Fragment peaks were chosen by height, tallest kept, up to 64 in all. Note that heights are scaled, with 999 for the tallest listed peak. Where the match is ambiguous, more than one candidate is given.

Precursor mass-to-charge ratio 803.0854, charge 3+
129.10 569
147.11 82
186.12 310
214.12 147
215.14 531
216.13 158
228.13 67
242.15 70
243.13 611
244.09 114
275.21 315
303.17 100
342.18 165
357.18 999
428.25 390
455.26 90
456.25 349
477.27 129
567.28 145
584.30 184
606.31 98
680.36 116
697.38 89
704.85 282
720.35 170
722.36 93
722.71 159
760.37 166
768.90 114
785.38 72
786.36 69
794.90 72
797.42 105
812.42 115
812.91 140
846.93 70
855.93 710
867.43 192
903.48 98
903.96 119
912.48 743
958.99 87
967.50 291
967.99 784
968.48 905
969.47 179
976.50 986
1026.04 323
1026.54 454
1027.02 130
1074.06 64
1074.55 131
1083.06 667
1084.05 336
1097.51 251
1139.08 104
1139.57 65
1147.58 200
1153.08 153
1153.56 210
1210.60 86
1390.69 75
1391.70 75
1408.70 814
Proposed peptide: LENVQLSSKPTLETFNESDKK [very high, 99%]
Modifications: none
Monoisotopic mass: 2406.2278 Da
Precursor mass error: +2.7 ppm
Matched intensity: 82%
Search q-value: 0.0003
Protein's organism: Cellulophaga lytica
Annotated peaks:
b3	357.18
y17++	976.50
y12	1408.70
y17-NH3++	967.99
y16++	912.48
y15++	855.93
y19++	1083.06
b2	243.13
y1-H2O	129.10
a2	215.14
y18++ 13C	1026.54
a4	428.25
b4	456.25
y18++	1026.04
y2	275.21
internal NV-CO	186.12
y17-H2O++	967.50
y12++	704.85
y9	1097.51
y20++	1147.58
y7	867.43
b5	584.30
y6	720.35
internal NVQ	342.18
internal SK	216.13
internal NV	214.12
b5-NH3	567.28
y19-NH3++	1074.55
y4	477.27
y16-NH3++	903.96
b6-NH3	680.36
y14++	812.42
internal EN	244.09
y13++	768.90
parent-NH3+++	797.42
internal SSK	303.17
y5	606.31
y16-H2O++	903.48
internal NVQL	455.26
b6	697.38
y10	1210.60
y1	147.11
y12-H2O	1390.69
internal QL	242.15
y15-H2O++	846.93
internal VQ	228.13
y19-H2O++	1074.06

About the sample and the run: The study covers Cellulophaga lytica and Pseudosulfitobacter pseudonitzschiae. The sample was digested using trypsin. Setup: Orbitrap Exploris 480, HCD.